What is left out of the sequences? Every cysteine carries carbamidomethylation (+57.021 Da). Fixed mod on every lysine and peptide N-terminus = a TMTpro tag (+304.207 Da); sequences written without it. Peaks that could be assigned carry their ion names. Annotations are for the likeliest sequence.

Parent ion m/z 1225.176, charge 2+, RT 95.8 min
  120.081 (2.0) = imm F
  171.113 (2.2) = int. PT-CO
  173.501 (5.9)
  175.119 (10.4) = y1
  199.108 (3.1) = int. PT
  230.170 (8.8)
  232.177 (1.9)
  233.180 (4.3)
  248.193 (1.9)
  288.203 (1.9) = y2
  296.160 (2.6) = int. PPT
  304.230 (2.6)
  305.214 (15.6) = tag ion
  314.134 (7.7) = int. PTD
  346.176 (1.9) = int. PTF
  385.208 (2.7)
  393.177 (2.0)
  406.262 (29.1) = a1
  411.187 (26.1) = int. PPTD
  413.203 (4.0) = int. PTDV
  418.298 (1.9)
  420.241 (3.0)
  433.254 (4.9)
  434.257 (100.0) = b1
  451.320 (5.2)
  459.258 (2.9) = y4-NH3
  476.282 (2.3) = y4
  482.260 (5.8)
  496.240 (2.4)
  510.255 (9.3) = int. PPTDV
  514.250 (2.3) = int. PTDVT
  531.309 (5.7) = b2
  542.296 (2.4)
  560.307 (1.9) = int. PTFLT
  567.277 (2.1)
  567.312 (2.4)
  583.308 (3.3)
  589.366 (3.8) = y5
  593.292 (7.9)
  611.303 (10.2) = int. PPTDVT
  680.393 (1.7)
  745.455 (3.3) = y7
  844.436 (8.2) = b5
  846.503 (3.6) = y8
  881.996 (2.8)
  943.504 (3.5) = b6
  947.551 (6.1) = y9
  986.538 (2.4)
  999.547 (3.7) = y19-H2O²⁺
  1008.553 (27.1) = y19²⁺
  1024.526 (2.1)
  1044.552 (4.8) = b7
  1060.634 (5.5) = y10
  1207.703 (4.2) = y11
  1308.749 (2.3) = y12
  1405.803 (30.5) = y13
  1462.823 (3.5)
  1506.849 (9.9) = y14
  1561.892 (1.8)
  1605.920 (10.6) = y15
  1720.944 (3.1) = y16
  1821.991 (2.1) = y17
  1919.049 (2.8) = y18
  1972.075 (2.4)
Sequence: EPPTDVTPTFLTTGVLSTLR (prob. 0.99)
Elemental formula: C104[13C]7H182N24[15N]2O35; Calculated monoisotopic mass: 2448.3436 Da; Share of listed intensity explained: 81%; Backbone bonds with an ion: 17 of 19; Species: Rattus norvegicus; Neutral mass: 2448.337 Da; Stretches of unproven order: G14-V15, S17-T18

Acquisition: Species sampled: Rattus norvegicus. The sample: material: whole brain. Proteins were subjected to digestion with trypsin. The mass spectrometer used was Orbitrap Fusion, with HCD as the fragmentation method.